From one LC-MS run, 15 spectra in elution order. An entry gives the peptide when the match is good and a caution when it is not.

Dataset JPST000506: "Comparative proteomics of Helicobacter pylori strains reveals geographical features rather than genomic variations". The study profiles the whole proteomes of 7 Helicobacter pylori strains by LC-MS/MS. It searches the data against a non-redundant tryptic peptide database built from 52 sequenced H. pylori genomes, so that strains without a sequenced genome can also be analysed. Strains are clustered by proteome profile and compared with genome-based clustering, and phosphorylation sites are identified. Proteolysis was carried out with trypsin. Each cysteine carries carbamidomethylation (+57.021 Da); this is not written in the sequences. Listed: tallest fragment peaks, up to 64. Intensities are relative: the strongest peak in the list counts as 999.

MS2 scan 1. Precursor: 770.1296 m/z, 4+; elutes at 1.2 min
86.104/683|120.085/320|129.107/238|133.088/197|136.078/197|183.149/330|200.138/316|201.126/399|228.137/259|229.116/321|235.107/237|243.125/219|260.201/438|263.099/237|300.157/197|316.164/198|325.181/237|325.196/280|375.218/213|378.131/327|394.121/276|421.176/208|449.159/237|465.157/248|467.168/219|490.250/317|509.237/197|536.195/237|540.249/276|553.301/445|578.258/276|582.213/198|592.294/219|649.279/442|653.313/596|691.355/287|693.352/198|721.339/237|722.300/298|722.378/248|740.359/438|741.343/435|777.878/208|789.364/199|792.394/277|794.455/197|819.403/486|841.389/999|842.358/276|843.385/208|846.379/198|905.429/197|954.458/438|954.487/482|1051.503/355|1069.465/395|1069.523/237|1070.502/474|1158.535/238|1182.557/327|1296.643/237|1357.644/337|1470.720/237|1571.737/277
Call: LSDFDAIASNHVSITPLNLDLTSYDDLK
Confidence in the match: fairly high
Modified residues: none | Chemical formula: C136H213N33O48 | Theoretical neutral mass: 3076.5241 Da | Cleavages seen: 14 of 27 | Order not fixed by the main ion series: L1-S2, F4-A6, I7-S13, T15-L17, N18-L19, L27-K28
Explained peaks:
  841.389 y7
  653.313 y5
  954.487 y8
  553.301 int(PLNLD)
  649.279 b6
  260.201 y2
  740.359 y6
  201.126 b2
  1051.503 y9-H2O
  1357.644 b13
  378.131 int(DFD)
  490.250 y4
  691.355 y25^4
  1069.523 y9
  1296.643 y11
  1470.720 b14
  375.218 y3
  777.878 b15-NH3^2
  136.078 imm. Y
  300.157 int(DAI)

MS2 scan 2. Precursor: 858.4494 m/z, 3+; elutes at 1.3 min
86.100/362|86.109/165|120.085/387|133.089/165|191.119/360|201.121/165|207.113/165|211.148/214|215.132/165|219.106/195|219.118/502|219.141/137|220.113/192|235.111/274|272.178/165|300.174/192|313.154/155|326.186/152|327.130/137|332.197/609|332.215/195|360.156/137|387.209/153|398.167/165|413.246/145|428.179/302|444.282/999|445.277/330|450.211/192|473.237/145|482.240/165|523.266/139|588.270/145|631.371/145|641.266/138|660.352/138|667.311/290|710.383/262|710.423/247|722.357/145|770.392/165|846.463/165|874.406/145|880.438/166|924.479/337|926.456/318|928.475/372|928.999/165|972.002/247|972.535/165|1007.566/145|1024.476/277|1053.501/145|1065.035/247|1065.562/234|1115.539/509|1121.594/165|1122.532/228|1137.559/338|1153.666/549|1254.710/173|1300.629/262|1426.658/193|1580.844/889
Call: AFILWSFQPDNTPLKEEIPSIK
Confidence in the match: fairly high
Modified residues: none | Chemical formula: C122H185N27O34 | Theoretical neutral mass: 2572.3577 Da | Cleavages seen: 8 of 21 | Order not fixed by the main ion series: A1-I3, F7-Q8, P9-N11, P13-I18, P19-K22
Explained peaks:
  444.282 y4
  1580.844 y14
  332.197 b3
  1153.666 y10
  928.475 y16^2
  191.119 a2
  445.277 b4
  972.002 y17^2
  1065.035 y18^2
  1065.562 b18^2
  1254.710 y11
  846.463 y15-NH3^2
  1121.594 y19^2
  631.371 b5
  327.130 int(PDN)

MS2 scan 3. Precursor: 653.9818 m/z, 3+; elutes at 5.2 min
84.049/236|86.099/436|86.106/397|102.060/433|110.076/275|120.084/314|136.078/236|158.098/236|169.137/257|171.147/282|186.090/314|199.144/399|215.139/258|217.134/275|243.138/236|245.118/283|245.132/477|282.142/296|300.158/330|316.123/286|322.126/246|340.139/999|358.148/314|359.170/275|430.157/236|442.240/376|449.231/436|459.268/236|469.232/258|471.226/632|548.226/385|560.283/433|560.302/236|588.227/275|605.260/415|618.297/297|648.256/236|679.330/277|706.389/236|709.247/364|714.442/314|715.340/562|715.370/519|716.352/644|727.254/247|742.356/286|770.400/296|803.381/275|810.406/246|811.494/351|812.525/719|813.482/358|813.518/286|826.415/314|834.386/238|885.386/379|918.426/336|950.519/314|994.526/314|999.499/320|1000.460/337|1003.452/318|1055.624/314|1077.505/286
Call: VVFDLNDTEVEPFLWH
Confidence in the match: low
Explained peaks:
  86.099 imm. L/I
  199.144 b2
  171.147 a2
  803.381 b7
  810.406 y6-H2O

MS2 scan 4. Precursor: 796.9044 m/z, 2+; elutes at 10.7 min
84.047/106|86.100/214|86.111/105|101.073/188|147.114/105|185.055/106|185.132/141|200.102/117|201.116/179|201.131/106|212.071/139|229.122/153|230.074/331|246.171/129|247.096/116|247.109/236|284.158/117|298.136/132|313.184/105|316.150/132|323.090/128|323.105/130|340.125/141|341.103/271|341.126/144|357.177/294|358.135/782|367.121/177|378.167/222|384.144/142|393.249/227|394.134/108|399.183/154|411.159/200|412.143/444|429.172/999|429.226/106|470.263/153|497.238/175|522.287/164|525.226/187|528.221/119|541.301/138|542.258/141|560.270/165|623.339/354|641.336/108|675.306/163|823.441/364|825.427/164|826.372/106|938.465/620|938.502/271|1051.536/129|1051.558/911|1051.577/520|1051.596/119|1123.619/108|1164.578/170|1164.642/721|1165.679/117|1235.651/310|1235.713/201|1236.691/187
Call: DNQAIIDSLTEFVK
Confidence in the match: high
Modified residues: none | Chemical formula: C70H113N17O25 | Theoretical neutral mass: 1591.8094 Da | Cleavages seen: 10 of 13 | Order not fixed by the main ion series: D1-N2, S8-L9, F12-V13
Explained peaks:
  429.172 b4
  1051.558 y9
  358.135 b3
  1164.642 y10
  938.465 y8
  412.143 b4-NH3
  823.441 y7
  623.339 y5
  230.074 b2
  341.103 b3-NH3
  393.249 y3
  411.159 b4-H2O
  525.226 b5-NH3
  522.287 y4
  340.125 b3-H2O
  542.258 b5
  212.071 b2-H2O
  316.150 int(IDS)
  298.136 int(IDS-H2O)
  200.102 int(QA)
  313.184 int(QAI)
  147.114 y1

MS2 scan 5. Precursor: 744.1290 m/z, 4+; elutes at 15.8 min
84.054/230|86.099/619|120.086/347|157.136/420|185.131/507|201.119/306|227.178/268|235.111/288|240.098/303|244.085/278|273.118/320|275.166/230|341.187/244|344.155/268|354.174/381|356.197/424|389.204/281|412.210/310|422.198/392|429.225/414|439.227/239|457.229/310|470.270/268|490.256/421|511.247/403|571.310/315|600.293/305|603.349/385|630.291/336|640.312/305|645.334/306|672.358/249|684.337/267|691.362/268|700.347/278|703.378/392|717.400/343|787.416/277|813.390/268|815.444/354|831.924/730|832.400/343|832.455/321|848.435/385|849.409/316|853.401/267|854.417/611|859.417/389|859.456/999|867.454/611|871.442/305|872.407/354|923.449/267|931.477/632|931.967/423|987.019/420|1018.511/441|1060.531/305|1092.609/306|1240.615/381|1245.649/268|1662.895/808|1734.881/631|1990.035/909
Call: ALGNTAATNGLQQAFNRVQGLMNLTNQK
Confidence in the match: fairly high
Modified residues: none | Chemical formula: C125H209N41O41S | Theoretical neutral mass: 2972.5250 Da | Cleavages seen: 12 of 27 | Order not fixed by the main ion series: A1-L2, G3-N4, T5-G10, F15-R17, V18-L21, T25-K28
Explained peaks:
  1990.035 y17
  1662.895 y14
  931.477 y16^2
  854.417 b10-NH3
  867.454 y15^2
  185.131 b2
  356.197 b4
  490.256 y4
  157.136 a2
  987.019 y17-NH3^2
  511.247 b6-NH3
  603.349 y5
  848.435 y7
  1240.615 b13
  717.400 y6
  273.118 int(GNT)
  871.442 b10
  344.155 int(TNQ)
  1245.649 y11
  853.401 b10-H2O
  439.227 b5-H2O

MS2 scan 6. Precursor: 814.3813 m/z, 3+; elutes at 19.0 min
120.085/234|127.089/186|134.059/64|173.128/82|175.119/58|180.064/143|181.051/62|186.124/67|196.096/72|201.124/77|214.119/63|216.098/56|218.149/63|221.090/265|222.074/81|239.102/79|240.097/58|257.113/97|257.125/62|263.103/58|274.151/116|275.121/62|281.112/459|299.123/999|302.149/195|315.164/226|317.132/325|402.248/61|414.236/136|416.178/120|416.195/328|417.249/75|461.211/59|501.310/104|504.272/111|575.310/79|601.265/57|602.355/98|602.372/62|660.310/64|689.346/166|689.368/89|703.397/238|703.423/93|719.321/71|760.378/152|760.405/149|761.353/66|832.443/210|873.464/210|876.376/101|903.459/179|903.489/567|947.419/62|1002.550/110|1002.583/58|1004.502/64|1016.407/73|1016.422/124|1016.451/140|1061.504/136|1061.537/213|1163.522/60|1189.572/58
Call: NFNPFKDNGFAQGMLANASAQAK
Confidence in the match: fairly high
Modified residues: none | Chemical formula: C107H161N31O33S | Theoretical neutral mass: 2440.1594 Da | Cleavages seen: 10 of 22 | Order not fixed by the main ion series: N1-A11, A20-Q21, A22-K23
Explained peaks:
  1061.537 y11
  873.464 y9
  760.405 y8
  1016.451 b9-H2O
  504.272 y5
  689.368 y7
  575.310 y6
  201.124 y2-NH3
  417.249 y4
  719.321 b13^2
  1004.502 y10
  218.149 y2
  1163.522 b10-H2O
  1189.572 y12

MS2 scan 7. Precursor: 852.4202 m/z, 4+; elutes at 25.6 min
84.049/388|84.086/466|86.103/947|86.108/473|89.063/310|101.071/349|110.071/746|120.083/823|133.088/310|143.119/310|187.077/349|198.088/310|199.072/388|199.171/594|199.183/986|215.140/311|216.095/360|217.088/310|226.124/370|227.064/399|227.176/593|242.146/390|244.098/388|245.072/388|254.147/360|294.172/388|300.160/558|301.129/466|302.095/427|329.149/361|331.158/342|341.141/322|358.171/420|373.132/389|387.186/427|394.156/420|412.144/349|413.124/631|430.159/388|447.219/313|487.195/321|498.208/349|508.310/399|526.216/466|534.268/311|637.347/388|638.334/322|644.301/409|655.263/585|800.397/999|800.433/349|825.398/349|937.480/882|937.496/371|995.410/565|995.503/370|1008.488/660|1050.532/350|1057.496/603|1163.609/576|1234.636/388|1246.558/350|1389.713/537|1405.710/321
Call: ILQDEGIEFVFTHANNSQEALLHYETLFK
Confidence in the match: low
Explained peaks:
  199.183 a2
  937.480 y7
  120.083 imm. F
  110.071 imm. H
  227.176 b2
  508.310 y4
  637.347 y5
  101.071 imm. Q
  800.433 y6

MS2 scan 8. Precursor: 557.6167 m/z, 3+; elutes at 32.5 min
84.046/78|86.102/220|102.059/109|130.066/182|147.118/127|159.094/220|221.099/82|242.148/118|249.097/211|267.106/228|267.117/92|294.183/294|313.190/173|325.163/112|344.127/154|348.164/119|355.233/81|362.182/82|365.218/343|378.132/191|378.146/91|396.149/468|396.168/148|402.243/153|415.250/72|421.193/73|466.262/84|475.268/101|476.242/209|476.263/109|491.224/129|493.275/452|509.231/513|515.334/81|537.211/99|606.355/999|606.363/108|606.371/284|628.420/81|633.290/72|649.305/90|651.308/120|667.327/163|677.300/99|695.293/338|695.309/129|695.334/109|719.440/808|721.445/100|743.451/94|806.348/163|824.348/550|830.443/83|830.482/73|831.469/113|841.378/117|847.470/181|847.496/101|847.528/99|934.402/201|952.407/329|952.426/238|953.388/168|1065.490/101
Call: EHELWEQIIQAFK
Confidence in the match: high
Modified residues: none | Chemical formula: C78H115N19O22 | Theoretical neutral mass: 1669.8464 Da | Cleavages seen: 9 of 12 | Order not fixed by the main ion series: E1-H2, A11-K13
Explained peaks:
  606.355 y5
  719.440 y6
  824.348 b6
  509.231 b4
  396.149 b3
  493.275 y4
  365.218 y3
  952.407 b7
  267.106 b2
  249.097 b2-H2O
  476.242 y4-NH3
  934.402 b7-H2O
  806.348 b6-H2O
  491.224 b4-H2O
  695.309 b5
  242.148 int(QI)
  1065.490 b8
  847.496 y7
  677.300 b5-H2O
  355.233 int(QII)

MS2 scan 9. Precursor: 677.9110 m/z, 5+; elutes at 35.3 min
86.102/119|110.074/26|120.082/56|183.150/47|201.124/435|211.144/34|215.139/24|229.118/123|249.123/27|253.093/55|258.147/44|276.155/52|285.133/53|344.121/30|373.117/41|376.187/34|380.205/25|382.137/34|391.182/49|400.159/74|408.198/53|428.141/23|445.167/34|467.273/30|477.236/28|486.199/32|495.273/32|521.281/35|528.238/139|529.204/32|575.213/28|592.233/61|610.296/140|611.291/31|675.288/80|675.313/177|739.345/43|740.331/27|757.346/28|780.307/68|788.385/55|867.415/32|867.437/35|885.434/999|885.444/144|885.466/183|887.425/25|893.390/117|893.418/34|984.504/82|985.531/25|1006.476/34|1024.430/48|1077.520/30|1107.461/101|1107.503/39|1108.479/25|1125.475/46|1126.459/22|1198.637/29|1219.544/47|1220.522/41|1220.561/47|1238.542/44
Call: DIFTNNDCAIGNVHPCDIMTLVPIFHDEK
Confidence in the match: fairly high
Modified residues: only the fixed ones | Chemical formula: C147H225N39O47S3 | Theoretical neutral mass: 3384.5577 Da | Cleavages seen: 11 of 28 | Order not fixed by the main ion series: D1-I2, N5-M19, T20-L21, E28-K29
Explained peaks:
  201.124 a2
  675.313 y5
  885.444 y7
  610.296 int(PIFHD)
  528.238 y4
  229.118 b2
  984.504 y8
  400.159 int(FHD)
  120.082 imm. F
  788.385 y6
  408.198 int(GNVH)
  276.155 y2
  391.182 y3
  258.147 y2-H2O
  739.345 int(PIFHDE)
  373.117 int(PCD)
  867.437 y7-H2O
  376.187 b3
  382.137 int(HDE)
  445.167 int(TNND)
  529.204 int(FHDE)
  486.199 int(PCDI)
  495.273 int(PIFH)
  344.121 int(NND)
  1198.637 y10
  477.236 b4
  110.074 imm. H

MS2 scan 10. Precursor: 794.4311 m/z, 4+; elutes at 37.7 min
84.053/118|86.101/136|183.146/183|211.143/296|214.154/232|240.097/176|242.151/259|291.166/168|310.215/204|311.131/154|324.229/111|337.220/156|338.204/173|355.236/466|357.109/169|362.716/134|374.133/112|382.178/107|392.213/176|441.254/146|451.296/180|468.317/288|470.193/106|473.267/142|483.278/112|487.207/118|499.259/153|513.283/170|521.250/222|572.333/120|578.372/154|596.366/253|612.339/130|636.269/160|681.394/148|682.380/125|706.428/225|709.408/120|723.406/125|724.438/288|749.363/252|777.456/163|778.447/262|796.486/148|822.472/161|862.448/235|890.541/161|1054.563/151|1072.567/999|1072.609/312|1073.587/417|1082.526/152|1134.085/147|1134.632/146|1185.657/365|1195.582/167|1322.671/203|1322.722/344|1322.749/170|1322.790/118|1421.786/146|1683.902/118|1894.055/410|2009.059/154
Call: QILIQQALGSNDPIVYVHLPIILDETSGK
Confidence in the match: high
Modified residues: none | Chemical formula: C144H236N36O44 | Theoretical neutral mass: 3173.7336 Da | Cleavages seen: 19 of 28 | Order not fixed by the main ion series: Q1-I2, A7-L8, G9-N11, P13-I14, V15-Y16, P20-I21, S27-K29
Explained peaks:
  355.236 b3
  1894.055 y17
  1185.657 y11
  1322.722 y12
  1072.609 y10
  211.143 int(PI)
  724.438 b6
  468.317 b4
  778.447 b7-NH3
  242.151 b2
  596.366 b5
  749.363 y7
  862.448 y8
  214.154 a2
  706.428 b6-H2O
  521.250 y5
  183.146 int(PI-CO)
  451.296 b4-NH3
  392.213 y4
  338.204 b3-NH3
  513.283 int(YVHL)
  291.166 y3
  777.456 b7-H2O
  890.541 b8-H2O
  636.269 y6
  337.220 b3-H2O
  2009.059 y18
  578.372 b5-H2O
  1054.563 y10-H2O
  1134.085 y21^2
  1421.786 y13
  1683.902 y15

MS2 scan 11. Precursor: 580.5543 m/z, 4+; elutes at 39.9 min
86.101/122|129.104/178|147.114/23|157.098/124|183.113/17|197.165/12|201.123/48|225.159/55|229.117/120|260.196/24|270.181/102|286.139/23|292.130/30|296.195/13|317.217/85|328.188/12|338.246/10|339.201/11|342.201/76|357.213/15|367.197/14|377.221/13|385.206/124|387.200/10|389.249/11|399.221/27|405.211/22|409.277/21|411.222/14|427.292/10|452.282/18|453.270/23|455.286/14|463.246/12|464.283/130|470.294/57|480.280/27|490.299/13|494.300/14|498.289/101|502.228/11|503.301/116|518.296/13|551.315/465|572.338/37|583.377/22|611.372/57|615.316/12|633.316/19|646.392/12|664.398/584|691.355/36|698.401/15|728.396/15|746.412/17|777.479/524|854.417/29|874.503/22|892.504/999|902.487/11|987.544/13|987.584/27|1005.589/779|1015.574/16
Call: GNLLAVVLADNSANLYDITSQK
Confidence in the match: low
Explained peaks:
  551.315 b6-NH3
  129.104 y1-H2O
  691.355 y6
  854.417 y7
  147.114 y1
  463.246 y4

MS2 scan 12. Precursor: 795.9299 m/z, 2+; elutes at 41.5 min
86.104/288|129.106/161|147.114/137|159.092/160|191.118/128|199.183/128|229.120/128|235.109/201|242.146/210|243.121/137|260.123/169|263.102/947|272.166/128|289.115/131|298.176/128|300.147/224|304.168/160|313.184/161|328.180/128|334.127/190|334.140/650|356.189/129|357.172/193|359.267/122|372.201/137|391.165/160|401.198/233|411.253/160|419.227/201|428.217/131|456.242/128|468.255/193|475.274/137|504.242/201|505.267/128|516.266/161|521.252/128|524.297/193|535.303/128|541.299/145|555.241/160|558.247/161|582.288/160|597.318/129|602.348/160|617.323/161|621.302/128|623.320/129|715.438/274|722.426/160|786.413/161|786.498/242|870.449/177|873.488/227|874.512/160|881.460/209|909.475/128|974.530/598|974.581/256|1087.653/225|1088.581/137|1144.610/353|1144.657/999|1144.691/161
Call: FDAIGLTSALQDLVK
Confidence in the match: high
Modified residues: none | Chemical formula: C72H119N17O23 | Theoretical neutral mass: 1589.8665 Da | Cleavages seen: 10 of 14 | Order not fixed by the main ion series: F1-D2, S8-A9, Q11-D12, L13-V14
Explained peaks:
  1144.657 y11
  263.102 b2
  334.140 b3
  715.438 y6
  873.488 y8
  1087.653 y10
  504.242 b5
  235.109 a2
  260.123 int(TSA)
  617.323 b6
  602.348 y5
  147.114 y1
  456.242 int(QDLV)
  359.267 y3

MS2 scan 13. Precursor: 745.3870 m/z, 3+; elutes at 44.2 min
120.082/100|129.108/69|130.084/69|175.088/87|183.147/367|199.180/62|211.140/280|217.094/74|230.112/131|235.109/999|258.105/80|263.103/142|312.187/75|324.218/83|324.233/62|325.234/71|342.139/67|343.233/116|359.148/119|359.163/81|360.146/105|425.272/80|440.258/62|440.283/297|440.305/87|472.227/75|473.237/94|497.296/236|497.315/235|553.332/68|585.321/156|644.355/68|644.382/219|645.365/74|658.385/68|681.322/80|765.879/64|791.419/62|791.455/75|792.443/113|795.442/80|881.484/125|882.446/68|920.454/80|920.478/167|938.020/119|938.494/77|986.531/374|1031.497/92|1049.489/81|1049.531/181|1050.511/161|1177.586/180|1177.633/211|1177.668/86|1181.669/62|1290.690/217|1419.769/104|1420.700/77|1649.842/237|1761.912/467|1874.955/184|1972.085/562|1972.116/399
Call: AAILSEETEIQEKDLFLER
Confidence in the match: low
Explained peaks:
  1649.842 y13
  1290.690 y10
  1177.633 y9
  585.321 b6
  1419.769 y11
  120.082 imm. F

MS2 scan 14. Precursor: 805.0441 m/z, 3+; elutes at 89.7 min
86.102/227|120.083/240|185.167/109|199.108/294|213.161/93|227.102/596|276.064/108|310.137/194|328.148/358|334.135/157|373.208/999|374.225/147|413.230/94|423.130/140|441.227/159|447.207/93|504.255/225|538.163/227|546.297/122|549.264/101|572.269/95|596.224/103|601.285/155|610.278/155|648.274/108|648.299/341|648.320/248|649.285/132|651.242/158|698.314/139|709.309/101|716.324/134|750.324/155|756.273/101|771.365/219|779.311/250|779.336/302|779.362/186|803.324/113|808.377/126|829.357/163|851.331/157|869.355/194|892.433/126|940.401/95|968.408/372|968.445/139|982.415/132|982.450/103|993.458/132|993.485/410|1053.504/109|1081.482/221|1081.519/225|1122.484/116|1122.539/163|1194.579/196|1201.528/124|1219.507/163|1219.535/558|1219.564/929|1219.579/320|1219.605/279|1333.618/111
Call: VLCDFDAFLLPETLMSGMPEK
Confidence in the match: high
Modified residues: only the fixed ones | Chemical formula: C108H169N23O33S3 | Theoretical neutral mass: 2412.1415 Da | Cleavages seen: 11 of 20 | Order not fixed by the main ion series: V1-L2, C3-D6, A7-F8, P11-E12, S16-G17, P19-K21
Explained peaks:
  373.208 y3
  1219.564 y11
  993.485 y9
  968.408 b8
  328.148 int(PET)
  648.299 y6
  779.336 y7
  120.083 imm. F
  538.163 int(CDFD)
  504.255 y4
  1081.519 b9
  1194.579 b10
  310.137 int(PET-H2O)
  610.278 y11^2
  601.285 y11-H2O^2
  750.324 b6
  423.130 int(CDF)
  892.433 y8
  803.324 b7-H2O
  185.167 a2
  1053.504 a9
  213.161 b2

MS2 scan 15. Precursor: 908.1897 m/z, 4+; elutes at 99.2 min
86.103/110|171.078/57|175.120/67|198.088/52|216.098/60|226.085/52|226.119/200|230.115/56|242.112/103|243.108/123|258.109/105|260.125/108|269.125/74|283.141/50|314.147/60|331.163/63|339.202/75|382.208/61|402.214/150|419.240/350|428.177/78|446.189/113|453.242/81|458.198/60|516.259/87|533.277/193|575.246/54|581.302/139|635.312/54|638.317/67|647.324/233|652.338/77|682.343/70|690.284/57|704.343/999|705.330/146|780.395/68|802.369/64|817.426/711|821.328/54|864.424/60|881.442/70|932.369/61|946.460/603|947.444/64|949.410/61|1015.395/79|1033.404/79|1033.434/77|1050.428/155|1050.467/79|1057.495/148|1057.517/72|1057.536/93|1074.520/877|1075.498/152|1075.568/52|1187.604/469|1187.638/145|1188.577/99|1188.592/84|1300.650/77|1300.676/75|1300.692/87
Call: TSAADFNNQTPQINQAQTLANTLIQELGNNPFR
Confidence in the match: high
Modified residues: none | Chemical formula: C155H245N47O54 | Theoretical neutral mass: 3628.7870 Da | Cleavages seen: 16 of 32 | Order not fixed by the main ion series: T1-A3, F6-N8, P11-T22, P31-F32
Explained peaks:
  704.343 y6
  1074.520 y9
  817.426 y7
  946.460 y8
  1187.604 y10
  419.240 y3
  647.324 y5
  226.119 int(PQ)
  533.277 y4
  402.214 y3-NH3
  581.302 int(PQINQ)
  243.108 int(NQ)
  446.189 b5
  260.125 b3
  258.109 int(QE)
  242.112 b3-H2O
  1300.692 y11
  516.259 y4-NH3
  453.242 int(PQIN)
  1050.467 b10
  428.177 b5-H2O
  652.338 int(PQINQA)
  1033.434 b10-NH3
  339.202 int(PQI)
  1057.517 y9-NH3
  175.120 y1
  331.163 b4
  949.410 b9
  932.369 b9-NH3
  458.198 int(NNQT)
  216.098 int(NT)
  690.284 b7-NH3
  171.078 b2-H2O
  230.115 int(QT)
  575.246 b6-H2O
  821.328 b8
  198.088 int(NT-H2O)